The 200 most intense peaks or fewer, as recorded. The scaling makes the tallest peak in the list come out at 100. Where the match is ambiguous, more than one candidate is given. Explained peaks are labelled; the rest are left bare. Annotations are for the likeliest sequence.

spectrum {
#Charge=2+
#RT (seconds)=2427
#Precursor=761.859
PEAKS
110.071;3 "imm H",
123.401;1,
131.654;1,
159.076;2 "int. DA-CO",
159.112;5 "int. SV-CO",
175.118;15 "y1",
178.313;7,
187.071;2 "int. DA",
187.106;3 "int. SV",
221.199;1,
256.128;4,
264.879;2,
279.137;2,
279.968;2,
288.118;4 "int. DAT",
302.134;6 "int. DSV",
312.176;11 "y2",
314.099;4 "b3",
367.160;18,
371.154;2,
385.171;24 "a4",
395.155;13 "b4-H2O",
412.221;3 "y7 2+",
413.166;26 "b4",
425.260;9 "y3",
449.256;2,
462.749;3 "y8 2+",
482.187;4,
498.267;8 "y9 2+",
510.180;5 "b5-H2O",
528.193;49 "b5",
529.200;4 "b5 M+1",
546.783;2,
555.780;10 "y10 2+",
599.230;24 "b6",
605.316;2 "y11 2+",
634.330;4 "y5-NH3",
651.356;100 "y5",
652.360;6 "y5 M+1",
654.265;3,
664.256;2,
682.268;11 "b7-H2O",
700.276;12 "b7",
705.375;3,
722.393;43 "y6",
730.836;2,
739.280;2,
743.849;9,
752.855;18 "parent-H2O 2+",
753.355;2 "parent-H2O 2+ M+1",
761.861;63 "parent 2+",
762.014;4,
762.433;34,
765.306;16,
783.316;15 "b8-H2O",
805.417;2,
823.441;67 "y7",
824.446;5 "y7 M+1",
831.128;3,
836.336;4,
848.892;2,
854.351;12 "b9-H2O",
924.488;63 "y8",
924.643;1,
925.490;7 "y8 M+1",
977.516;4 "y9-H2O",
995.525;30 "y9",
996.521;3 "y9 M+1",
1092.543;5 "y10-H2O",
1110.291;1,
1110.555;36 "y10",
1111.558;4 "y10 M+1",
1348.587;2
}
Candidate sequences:
  (pyro)-QDSVDATTAPELHR | 99%
PTMs: cyclisation to pyroglutamate on the N-terminus | Chemical formula: C63H99N19O25 | Calculated mass: 1521.7059 Da | Intensity explained: 84% | Cleavages seen: 10 of 13 | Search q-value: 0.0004 | Neutral mass: 1521.703 Da | Stretches of unproven order: Q1-S3, P10-E11

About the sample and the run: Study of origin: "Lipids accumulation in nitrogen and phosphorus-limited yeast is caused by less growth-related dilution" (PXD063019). Species listed for the study: Yarrowia lipolytica and Rhodotorula toruloides. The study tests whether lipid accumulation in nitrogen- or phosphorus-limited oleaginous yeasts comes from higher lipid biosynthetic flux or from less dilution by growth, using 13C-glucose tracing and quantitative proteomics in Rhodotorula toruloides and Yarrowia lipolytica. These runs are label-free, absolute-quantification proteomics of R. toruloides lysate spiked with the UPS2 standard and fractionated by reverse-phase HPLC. The digestion used trypsin. Peptide fragmentation: HCD.